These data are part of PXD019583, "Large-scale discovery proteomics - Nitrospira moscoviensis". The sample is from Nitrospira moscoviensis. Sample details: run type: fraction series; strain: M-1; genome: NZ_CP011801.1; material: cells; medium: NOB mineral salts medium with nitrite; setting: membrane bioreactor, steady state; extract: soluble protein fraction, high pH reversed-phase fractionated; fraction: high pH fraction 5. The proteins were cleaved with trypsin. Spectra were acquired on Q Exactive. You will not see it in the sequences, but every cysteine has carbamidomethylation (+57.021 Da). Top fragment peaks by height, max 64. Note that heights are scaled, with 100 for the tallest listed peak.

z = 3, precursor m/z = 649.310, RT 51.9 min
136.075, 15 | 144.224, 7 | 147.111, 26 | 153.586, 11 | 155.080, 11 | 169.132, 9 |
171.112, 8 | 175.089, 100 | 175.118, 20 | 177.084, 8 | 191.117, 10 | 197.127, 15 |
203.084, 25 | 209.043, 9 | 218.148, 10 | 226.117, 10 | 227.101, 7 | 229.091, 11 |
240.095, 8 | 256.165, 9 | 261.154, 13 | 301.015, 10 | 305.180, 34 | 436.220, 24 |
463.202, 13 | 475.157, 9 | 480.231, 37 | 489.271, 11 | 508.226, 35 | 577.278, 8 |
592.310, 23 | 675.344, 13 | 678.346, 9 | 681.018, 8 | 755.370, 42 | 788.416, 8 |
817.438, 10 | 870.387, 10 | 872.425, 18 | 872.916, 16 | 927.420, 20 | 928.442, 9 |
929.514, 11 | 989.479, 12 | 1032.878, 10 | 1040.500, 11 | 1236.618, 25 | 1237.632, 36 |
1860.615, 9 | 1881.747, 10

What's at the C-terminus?
Residue: lysine (K).

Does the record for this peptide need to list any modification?
Yes. To report: deamidation on N12.

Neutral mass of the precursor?
With 1.00728 as the proton mass, (m/z − 1.00728) × 3 = 1944.908 Da.

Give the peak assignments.
136.08 (imm. Y), 147.11 (y1), 169.13 (int. PV-CO), 171.11 (int. LG), 175.09 (a2), 197.13 (int. PV), 203.08 (b2), 218.15 (y2), 305.18 (y3), 436.22 (y4), 592.31 (y6), 755.37 (y7), 870.39 (y8), 872.43 (y17^2), 927.42 (y9), 1040.50 (y10), 1236.62 (y12), 1237.63 (y12 isotope)

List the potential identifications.
AMGGQQHPVLGN[Deamidated]YGVMSAK, probability 0.99